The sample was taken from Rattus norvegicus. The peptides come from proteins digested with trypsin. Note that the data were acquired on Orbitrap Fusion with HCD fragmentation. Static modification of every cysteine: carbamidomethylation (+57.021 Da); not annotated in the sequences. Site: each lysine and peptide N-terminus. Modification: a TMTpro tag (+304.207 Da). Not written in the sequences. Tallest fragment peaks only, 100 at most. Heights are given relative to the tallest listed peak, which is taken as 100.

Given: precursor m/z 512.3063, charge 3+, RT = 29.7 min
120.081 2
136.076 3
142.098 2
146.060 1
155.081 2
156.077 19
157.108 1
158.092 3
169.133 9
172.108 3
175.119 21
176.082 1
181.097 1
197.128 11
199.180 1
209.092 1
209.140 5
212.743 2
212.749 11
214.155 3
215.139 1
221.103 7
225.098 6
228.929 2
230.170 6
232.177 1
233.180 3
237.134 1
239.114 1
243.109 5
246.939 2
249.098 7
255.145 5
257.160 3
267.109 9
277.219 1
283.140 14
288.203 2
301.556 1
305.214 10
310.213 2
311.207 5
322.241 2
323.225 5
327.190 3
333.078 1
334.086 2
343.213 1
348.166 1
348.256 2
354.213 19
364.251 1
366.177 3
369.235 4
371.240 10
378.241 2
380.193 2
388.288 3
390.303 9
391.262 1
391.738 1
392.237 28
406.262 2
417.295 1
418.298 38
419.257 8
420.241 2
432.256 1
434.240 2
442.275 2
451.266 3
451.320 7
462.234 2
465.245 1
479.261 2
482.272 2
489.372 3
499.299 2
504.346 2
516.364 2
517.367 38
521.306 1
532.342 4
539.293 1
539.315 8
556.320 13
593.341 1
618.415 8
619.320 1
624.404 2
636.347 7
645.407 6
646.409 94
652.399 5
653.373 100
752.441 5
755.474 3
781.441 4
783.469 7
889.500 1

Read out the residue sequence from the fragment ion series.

The precursor sits at m/z 512.3063 with charge 3+, so the neutral mass is 1533.897 Da.

y-ion series, C-terminus onward, starting at 19.018 (water plus a proton):
y1 175.119: +156.101 = R
y3 371.240: +196.121 = a gap that could be P + V
y4 499.299: +128.059 = Q
y5 556.320: +57.021 = G
y6 653.373: +97.053 = P
y7 752.441: +99.068 = V
y8 889.500: +137.059 = H
Spacing between the final y ion and MH+: 645.40 = a stretch that the mass alone does not identify

b-ion series, N-terminus onward, starting at 1.007 (a proton):
b1 418.298: +417.291 = L/I with the terminal +304.21
b2 517.367: +99.069 = V
b3 646.409: +129.042 = E
b4 783.469: +137.060 = H

From these steps alone: LVEHVPGQ[196.121 Da]R. L = Leu or Ile.

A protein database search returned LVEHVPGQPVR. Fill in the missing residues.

196.121 = PV (calculated 196.121)
Peptide mass: 1533.895 Da (calculated).

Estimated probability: 0.99
Interpreted peaks:
y1 175.119
y3 371.240
y4 499.299
y5 556.320
y6 653.373
y6++ 327.190
y7 752.441
y8 889.500
b1 418.298
b2 517.367
b3 646.409
b4 783.469
b4++ 392.237
y1-H2O 157.108
y1-NH3 158.092
y2-NH3 257.160
y3-NH3 354.213
y4-NH3 482.272
y5-NH3 539.293
y6-NH3 636.347
a1 390.303
a2 489.372
a3 618.415
a4 755.474
int PG 155.081
int VP-CO 169.133
int VP 197.128
int HV-CO 209.140
int HV 237.134
int EH-CO 239.114
int EH-H2O 249.098
int EH 267.109
int PGQ 283.140
int VEH-H2O 348.166
int VEH 366.177
int PGQP 380.193
int VEHV 465.245
int PGQPV 479.261
tag ion 305.214